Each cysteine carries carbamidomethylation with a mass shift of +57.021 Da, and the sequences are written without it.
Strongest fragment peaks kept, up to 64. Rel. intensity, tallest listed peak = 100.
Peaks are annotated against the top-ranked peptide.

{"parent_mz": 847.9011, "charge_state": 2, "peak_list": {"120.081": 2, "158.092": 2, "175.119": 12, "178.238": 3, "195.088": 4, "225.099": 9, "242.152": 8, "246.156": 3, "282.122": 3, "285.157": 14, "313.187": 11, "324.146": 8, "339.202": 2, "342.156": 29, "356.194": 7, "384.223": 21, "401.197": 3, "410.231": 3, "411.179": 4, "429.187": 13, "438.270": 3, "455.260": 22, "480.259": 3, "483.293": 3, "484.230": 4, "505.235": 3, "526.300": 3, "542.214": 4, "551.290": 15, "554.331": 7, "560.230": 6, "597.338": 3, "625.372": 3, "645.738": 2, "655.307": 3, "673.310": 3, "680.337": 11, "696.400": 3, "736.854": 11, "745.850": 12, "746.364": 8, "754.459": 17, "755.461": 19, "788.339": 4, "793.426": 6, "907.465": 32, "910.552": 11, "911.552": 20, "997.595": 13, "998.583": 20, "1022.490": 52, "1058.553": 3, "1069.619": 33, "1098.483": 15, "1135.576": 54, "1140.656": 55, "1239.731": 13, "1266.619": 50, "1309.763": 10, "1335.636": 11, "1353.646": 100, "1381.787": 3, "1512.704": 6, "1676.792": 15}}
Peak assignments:
  175.119 y1
  246.156 y2
  480.259 y4
  551.290 y5
  680.337 y6
  793.426 y7
  907.465 y8
  1022.490 y9
  1135.576 y10
  1266.619 y11
  1353.646 y12
  745.850 y13²⁺
  342.156 b3
  429.187 b4
  560.230 b5
  673.310 b6
  788.339 b7
  158.092 y1-NH3
  1335.636 y12-H2O
  736.854 y13-H2O²⁺
  324.146 b3-H2O
  411.179 b4-H2O
  542.214 b5-H2O
  655.307 b6-H2O
  401.197 a4
  195.088 internal GH
  225.099 internal HS
  282.122 internal GHS
  120.081 imm. F
Top candidate: FGHSMLDNIEAAYAR, confident, 99%
PTMs: none; Molecular formula: C74H111N21O23S; Matched intensity: 55%; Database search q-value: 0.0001; Order not fixed by the main ion series: F1-G2, A12-Y13

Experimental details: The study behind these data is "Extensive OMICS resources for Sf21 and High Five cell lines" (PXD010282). Species listed for the study: Spodoptera frugiperda and Trichoplusia ni. Experimental condition: strain: High Five; material: cells; extract: tryptic peptides, high pH reversed-phase prefractionated; method: MaxQuant Andromeda peak list, HCD FTMS. Digestion: trypsin. The peak lists were processed by MaxQuant, which moves fragments of known charge to their 1+ m/z.